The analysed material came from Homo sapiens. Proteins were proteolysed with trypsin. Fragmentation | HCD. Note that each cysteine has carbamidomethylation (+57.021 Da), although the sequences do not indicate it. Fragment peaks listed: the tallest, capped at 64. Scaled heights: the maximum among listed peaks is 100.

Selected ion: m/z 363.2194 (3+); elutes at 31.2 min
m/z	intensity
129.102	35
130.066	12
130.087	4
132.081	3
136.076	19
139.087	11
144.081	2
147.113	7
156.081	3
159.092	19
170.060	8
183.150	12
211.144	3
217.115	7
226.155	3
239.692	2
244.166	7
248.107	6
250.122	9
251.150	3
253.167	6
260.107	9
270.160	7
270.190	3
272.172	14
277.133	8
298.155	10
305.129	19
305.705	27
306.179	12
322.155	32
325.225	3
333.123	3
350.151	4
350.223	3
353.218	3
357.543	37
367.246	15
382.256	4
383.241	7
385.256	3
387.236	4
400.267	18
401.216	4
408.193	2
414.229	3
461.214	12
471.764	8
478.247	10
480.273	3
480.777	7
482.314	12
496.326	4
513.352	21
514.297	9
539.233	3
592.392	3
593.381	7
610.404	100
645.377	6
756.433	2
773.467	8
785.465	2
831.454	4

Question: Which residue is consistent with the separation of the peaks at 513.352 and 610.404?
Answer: Measured gap 97.052 versus residue mass 97.053: a match to proline (P).

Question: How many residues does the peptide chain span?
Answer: Its length is 8 residues.

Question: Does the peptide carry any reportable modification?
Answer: Nope.

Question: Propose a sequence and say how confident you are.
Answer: KWYPLRPK, very strong

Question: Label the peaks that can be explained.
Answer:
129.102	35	y(1)-H2O
130.066	12	unassigned
130.087	4	y(1)-NH3
132.081	3	unassigned
136.076	19	imm(Y)
139.087	11	unassigned
144.081	2	unassigned
147.113	7	y(1)
156.081	3	unassigned
159.092	19	imm(W)
170.060	8	unassigned
183.150	12	internal PL-CO
211.144	3	internal PL
217.115	7	unassigned
226.155	3	y(2)-H2O
239.692	2	unassigned
244.166	7	y(2)
248.107	6	unassigned
250.122	9	unassigned
251.150	3	unassigned
253.167	6	unassigned
260.107	9	unassigned
270.160	7	unassigned
270.190	3	unassigned
272.172	14	unassigned
277.133	8	unassigned
298.155	10	b(2)-NH3
305.129	19	unassigned
305.705	27	y(5)++
306.179	12	unassigned
322.155	32	internal WY-CO
325.225	3	unassigned
333.123	3	unassigned
350.151	4	internal WY
350.223	3	unassigned
353.218	3	unassigned
357.543	37	precursor-NH3+++
367.246	15	internal PLR
382.256	4	y(3)-H2O
383.241	7	y(3)-NH3
385.256	3	unassigned
387.236	4	y(6)++
400.267	18	y(3)
401.216	4	unassigned
408.193	2	unassigned
414.229	3	b(6)-NH3++
461.214	12	b(3)-NH3
471.764	8	y(7)-NH3++
478.247	10	b(3)
480.273	3	y(7)++
480.777	7	unassigned
482.314	12	unassigned
496.326	4	y(4)-NH3
513.352	21	y(4)
514.297	9	unassigned
539.233	3	unassigned
592.392	3	unassigned
593.381	7	y(5)-NH3
610.404	100	y(5)
645.377	6	unassigned
756.433	2	unassigned
773.467	8	y(6)
785.465	2	unassigned
831.454	4	unassigned

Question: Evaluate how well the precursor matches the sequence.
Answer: By calculation the m/z is 363.2186, which means an error of +2.3 ppm.